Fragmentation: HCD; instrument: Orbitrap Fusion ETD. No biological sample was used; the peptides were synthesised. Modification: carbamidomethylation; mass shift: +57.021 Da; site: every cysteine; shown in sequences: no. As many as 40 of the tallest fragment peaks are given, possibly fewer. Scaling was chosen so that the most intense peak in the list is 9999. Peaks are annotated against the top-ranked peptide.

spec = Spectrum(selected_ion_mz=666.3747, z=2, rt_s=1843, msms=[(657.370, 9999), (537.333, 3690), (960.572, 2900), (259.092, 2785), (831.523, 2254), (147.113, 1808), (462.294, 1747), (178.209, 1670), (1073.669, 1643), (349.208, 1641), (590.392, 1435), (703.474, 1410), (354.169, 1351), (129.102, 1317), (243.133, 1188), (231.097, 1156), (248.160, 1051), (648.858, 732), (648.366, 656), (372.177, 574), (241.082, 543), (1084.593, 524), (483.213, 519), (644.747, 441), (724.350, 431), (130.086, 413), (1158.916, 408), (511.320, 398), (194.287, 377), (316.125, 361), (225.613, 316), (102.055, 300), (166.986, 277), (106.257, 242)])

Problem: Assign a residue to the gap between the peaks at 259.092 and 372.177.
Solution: The difference is 113.085, which corresponds to leucine or isoleucine (L/I), residue mass 113.084.

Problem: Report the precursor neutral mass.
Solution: Neutral mass = 2 × (m/z − 1.00728) = 1330.735 Da.

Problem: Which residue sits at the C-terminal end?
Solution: Lysine (K).

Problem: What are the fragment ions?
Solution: 102.055 [a1] | 129.102 [y1-H2O] | 130.086 [y1-NH3] | 147.113 [y1] | 231.097 [a2] | 241.082 [b2-H2O] | 243.133 [internal-EL] | 248.160 [y2] | 259.092 [b2] | 349.208 [y3] | 354.169 [b3-H2O] | 372.177 [b3] | 462.294 [y4] | 483.213 [b4-H2O] | 537.333 [y9²⁺] | 590.392 [y5] | 657.370 [p-H2O²⁺] | 703.474 [y6] | 724.350 [b6-H2O] | 831.523 [y7] | 960.572 [y8] | 1073.669 [y9] | 1084.593 [b9]

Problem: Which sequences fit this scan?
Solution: {"EELEQLKLTTK": "99%"}

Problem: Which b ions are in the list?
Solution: b2, b3 and b9.

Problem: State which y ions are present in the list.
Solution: y1, y2, y3, y4, y5, y6, y7, y8 and y9.